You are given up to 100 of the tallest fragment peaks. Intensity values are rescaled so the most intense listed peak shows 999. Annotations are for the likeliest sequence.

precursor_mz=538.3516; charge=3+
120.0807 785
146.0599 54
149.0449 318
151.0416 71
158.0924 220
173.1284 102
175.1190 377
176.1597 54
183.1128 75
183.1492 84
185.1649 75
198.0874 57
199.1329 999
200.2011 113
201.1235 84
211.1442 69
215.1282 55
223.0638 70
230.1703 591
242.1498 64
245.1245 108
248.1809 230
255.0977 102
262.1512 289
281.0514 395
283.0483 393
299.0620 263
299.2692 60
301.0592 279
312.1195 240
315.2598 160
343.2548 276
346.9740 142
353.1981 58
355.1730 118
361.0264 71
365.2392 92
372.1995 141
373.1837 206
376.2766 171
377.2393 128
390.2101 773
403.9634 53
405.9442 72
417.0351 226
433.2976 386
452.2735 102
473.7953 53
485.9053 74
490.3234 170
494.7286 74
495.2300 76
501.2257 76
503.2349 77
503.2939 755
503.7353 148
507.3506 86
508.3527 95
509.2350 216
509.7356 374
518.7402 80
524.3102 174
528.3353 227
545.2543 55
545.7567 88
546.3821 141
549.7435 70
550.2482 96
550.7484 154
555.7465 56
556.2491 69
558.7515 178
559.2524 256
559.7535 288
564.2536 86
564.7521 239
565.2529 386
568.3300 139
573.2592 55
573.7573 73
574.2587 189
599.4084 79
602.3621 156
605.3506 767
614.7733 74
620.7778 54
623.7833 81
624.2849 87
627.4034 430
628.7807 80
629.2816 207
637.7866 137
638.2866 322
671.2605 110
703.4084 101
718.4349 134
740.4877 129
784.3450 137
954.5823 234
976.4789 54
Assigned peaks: 230.17 = intact tag; 627.40 = b4; 433.30 = y2; 954.58 = b7; 528.34 = b3; 376.28 = y1; 546.38 = y3; 740.49 = b5; 599.41 = a4
Peptide candidates:
  [TMT6plex]-ALNVIVDLLGK[TMT6plex] (prob. 90%)
Mods: a TMT 6/10/11-plex tag on the N-terminus and a TMT 6/10/11-plex tag on K11
Chemical formula: C69[13C]8H135N15[15N]2O19
Cleavages seen: 7 of 10
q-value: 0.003
From protein: Secernin 3 (Scrn3, A0A0G2K189)

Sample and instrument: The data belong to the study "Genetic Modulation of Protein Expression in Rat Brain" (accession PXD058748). This one is from Rattus norvegicus. Recorded for this sample: material: whole brain. Proteins were subjected to digestion with trypsin. Instrument: Orbitrap Fusion (fragmentation by HCD).